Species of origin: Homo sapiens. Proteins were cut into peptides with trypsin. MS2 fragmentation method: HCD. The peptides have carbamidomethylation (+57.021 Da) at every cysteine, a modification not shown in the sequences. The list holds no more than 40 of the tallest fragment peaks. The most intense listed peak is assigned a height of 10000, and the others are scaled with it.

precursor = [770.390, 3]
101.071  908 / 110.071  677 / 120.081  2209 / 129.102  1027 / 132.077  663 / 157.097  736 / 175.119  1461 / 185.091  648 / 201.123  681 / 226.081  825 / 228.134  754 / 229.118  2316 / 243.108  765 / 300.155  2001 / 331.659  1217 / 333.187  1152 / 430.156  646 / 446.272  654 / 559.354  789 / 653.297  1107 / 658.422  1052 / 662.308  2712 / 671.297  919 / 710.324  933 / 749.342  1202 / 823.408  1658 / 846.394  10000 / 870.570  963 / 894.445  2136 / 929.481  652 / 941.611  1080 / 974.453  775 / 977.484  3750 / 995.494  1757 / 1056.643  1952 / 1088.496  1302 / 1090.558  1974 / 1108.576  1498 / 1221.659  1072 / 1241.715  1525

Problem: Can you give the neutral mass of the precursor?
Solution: 2308.148 Da, i.e. (m/z − 1.00728) × 3.

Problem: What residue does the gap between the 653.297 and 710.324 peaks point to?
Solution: A residue mass of 57.021, that of glycine (G), matches the observed gap of 57.027.

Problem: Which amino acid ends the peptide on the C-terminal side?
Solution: R (arginine).

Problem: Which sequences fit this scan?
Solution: (-17.03)-QGAIYHGLATLLNQPSPMMQR 99%

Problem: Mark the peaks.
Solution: 175.119 is y1 +R; 662.308 is y5; 331.659 is y5²⁺; 749.342 is y6 +S; 846.394 is y7 +P; 974.453 is y8 +Q; 1088.496 is y9 +N; 653.297 is b6; 710.324 is b7 +G; 823.408 is b8 +L; 894.445 is b9 +A; 995.494 is b10 +T; 1108.576 is b11 +L; 1221.659 is b12 +L; 977.484 is b10-H2O; 1090.558 is b11-H2O; 157.097 is int PS-CO; 185.091 is int PS; 228.134 is int LN; 243.108 is int NQ; 101.071 is imm Q; 110.071 is imm H